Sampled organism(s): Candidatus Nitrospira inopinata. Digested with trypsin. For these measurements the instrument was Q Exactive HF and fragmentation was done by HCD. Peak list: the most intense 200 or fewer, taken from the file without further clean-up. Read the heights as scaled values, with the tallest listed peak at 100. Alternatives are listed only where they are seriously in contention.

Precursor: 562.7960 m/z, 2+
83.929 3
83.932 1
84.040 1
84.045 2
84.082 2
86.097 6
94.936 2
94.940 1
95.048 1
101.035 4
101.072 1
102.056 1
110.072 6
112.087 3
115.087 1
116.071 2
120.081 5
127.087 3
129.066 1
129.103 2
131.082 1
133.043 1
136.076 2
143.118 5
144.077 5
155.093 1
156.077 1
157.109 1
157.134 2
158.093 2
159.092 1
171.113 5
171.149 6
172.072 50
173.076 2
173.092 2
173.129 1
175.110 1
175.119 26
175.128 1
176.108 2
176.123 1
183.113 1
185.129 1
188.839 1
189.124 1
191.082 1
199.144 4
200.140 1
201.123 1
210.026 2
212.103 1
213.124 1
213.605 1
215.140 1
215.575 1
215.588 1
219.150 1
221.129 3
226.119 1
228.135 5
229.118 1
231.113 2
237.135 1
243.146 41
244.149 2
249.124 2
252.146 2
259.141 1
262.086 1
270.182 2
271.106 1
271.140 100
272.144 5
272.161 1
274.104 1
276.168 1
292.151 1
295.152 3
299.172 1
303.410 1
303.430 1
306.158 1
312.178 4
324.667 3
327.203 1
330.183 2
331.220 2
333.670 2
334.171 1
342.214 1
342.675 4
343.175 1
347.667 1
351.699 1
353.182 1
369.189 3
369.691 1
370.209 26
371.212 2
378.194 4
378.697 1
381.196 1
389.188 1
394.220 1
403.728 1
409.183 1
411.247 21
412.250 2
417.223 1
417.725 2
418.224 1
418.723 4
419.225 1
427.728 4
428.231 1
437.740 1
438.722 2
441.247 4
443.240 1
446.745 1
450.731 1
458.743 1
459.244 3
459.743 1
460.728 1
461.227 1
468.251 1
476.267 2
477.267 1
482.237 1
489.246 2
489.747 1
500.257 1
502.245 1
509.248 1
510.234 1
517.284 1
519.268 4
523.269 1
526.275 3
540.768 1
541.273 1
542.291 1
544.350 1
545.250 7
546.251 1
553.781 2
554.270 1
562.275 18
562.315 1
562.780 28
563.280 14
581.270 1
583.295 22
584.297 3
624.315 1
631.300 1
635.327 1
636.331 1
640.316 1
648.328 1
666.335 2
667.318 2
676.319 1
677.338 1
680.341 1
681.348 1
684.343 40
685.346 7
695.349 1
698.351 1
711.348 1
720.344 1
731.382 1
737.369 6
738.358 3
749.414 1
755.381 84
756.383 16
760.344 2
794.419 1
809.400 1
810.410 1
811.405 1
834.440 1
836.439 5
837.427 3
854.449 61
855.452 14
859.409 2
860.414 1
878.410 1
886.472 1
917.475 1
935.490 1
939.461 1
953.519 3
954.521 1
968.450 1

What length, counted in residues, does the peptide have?
A total of 11 residues.

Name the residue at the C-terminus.
Arginine (R).

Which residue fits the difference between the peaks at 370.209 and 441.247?
Peak-to-peak difference 71.038; matches alanine (A), residue mass 71.037.

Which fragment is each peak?
  175.119 y1
  312.178 y2
  411.247 y3
  526.275 y4
  583.295 y5
  292.151 y5(2+)
  684.343 y6
  342.675 y6(2+)
  755.381 y7
  378.194 y7(2+)
  854.449 y8
  427.728 y8(2+)
  953.519 y9
  101.035 b1
  172.072 b2
  271.140 b3
  370.209 b4
  441.247 b5
  542.291 b6
  157.109 y1-18
  158.093 y1-17
  295.152 y2-17
  394.220 y3-17
  509.248 y4-17
  666.335 y6-18
  667.318 y6-17
  333.670 y6-18(2+)
  737.369 y7-18
  738.358 y7-17
  369.189 y7-18(2+)
  836.439 y8-18
  837.427 y8-17
  418.723 y8-18(2+)
  144.077 a2
  243.146 a3
  342.214 a4
  143.118 int. AV-28
  171.113 int. AV
  171.149 int. VV-28
  173.092 int. AT
  199.144 int. VV
  237.135 int. VH
  270.182 int. AVV
  272.161 int. VAT
  274.104 int. TGD
  409.183 int. GDVH
  110.072 immonium H
  112.087 immonium R-17
  173.076 b2 isotope
  176.123 y1 isotope
  244.149 a3 isotope
  272.144 b3 isotope
  334.171 y6-18(2+) isotope
  343.175 y6(2+) isotope
  369.691 y7-18(2+) isotope
  371.212 b4 isotope
  378.697 y7(2+) isotope
  412.250 y3 isotope
  419.225 y8-18(2+) isotope
  428.231 y8(2+) isotope
  584.297 y5 isotope
  685.346 y6 isotope
  756.383 y7 isotope
  855.452 y8 isotope
  954.521 y9 isotope

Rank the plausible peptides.
1. (carb)-GAVVATGDVHR (fairly high)